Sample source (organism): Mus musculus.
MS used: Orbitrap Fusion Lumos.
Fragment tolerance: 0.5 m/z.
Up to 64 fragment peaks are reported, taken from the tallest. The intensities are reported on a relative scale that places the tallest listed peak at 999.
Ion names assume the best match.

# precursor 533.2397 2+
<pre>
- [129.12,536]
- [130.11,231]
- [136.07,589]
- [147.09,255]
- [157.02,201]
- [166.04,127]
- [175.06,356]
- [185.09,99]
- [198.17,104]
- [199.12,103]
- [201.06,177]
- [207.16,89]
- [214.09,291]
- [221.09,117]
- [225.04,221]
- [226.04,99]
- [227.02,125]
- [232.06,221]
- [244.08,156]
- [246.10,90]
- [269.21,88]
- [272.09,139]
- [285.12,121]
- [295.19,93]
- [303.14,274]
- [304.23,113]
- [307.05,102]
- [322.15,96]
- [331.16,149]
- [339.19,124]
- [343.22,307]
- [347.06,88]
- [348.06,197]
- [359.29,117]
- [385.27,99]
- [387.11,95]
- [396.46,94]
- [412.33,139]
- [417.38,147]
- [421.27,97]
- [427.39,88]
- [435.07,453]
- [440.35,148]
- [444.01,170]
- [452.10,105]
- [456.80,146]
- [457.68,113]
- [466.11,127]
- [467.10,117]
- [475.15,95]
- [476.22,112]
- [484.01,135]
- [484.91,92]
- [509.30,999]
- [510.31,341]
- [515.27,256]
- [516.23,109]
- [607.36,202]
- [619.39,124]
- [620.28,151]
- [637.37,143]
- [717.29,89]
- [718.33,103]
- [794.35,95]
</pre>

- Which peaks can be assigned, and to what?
  y2 = 246.10, y3 = 343.22, y5 = 607.36, b3 = 232.06, b4 = 331.16, y5-98 = 509.30, y6-98 = 637.37, y6-18 = 717.29, y6-17 = 718.33, b2-18 = 157.02, b3-18 = 214.09, a2 = 147.09, a4 = 303.14, b2 or y1 = 175.06, y5-98 M+1 = 510.31

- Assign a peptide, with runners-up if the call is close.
  1) SSGVQPS(ph)PAR: near certain

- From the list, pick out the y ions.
  y2, y3 and y5.

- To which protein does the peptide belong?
  Disabled homolog 2-interacting protein (Dab2ip, Q3UHC7), residues 716 to 725.

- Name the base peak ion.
  For m/z 509.30, the assignment is y5-98: the last 5 residues (PSPAR), charge 1+ after loss of phosphoric acid.

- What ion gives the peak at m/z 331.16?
  What appears at m/z 331.16 is b4, namely the first 4 residues (SSGV), charge 1+.